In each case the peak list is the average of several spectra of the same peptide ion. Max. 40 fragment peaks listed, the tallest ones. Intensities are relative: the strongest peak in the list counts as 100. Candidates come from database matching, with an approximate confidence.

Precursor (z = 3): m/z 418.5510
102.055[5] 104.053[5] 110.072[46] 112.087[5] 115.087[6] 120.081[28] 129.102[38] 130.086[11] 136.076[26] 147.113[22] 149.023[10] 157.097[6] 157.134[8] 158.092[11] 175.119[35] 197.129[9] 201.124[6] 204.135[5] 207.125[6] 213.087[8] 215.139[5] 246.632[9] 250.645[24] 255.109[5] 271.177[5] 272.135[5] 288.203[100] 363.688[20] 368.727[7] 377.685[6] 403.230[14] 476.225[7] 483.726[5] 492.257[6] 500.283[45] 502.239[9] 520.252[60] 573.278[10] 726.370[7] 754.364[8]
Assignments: 175.119 = y1+; 288.203 = y2+; 403.230 = y3+; 500.283 = y4+; 250.645 = y4++; 272.135 = b2+; 520.252 = b4+; 754.364 = b6+; 377.685 = b6++; 483.726 = b8++; 158.092 = y1-NH3+; 271.177 = y2-NH3+; 255.109 = b2-NH3+; 502.239 = b4-H2O+; 492.257 = a4+; 726.370 = a6+; 213.087 = int PD; 110.072 = imm. H; 112.087 = imm. R-NH3; 120.081 = imm. F
Assignment: DRFTPHPDLR [0.99]
Mods: none
Elemental formula: C55H84N18O16
Theoretical neutral mass: 1252.6313 Da
Species: Escherichia coli
Residues the ladder does not order: D1-R2, F3-T4, P5-H6

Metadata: Species sampled: Escherichia coli. Fragmentation used: HCD.